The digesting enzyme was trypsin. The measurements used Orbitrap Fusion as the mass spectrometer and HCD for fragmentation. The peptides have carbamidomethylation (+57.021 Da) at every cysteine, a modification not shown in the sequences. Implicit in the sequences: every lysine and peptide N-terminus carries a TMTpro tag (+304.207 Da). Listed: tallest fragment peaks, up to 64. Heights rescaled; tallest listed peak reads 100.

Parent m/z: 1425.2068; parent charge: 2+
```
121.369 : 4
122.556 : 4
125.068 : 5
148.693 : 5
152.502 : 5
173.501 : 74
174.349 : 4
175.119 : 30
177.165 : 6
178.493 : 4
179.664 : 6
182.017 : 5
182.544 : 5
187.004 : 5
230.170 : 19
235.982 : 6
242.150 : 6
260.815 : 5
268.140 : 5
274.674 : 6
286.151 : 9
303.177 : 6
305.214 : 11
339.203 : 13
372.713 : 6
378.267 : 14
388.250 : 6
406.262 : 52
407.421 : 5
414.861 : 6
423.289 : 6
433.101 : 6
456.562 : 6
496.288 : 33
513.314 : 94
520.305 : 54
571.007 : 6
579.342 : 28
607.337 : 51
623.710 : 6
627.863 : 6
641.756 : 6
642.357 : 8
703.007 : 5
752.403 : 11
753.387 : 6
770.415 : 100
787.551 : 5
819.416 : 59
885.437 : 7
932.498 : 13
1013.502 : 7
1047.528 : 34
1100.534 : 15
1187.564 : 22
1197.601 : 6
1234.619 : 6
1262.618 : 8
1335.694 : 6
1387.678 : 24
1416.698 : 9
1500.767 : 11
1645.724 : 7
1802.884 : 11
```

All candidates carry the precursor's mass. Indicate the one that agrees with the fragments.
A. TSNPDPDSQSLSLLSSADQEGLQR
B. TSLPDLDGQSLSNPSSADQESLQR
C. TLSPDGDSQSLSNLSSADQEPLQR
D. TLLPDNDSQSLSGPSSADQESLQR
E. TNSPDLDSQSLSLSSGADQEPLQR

TNSPDLDSQSLSLSSGADQEPLQR, option E.

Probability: 99%
Interpreted peaks: 175.12 y(1), 242.15 internal LQ, 286.15 y(2)-NH3, 303.18 y(2), 305.21 intact tag, 339.20 internal PLQ, 378.27 a(1), 406.26 b(1), 496.29 y(4)-NH3, 513.31 y(4), 520.31 b(2), 579.34 a(3), 607.34 b(3), 642.36 y(5), 752.40 y(6)-H2O, 753.39 y(6)-NH3, 770.42 y(6), 819.42 b(5), 885.44 y(7), 932.50 b(6), 1013.50 y(9), 1047.53 b(7), 1100.53 y(10), 1187.56 y(11), 1234.62 a(9), 1262.62 b(9), 1387.68 y(13), 1416.70 prec-NH3++, 1500.77 y(14), 1802.88 y(17)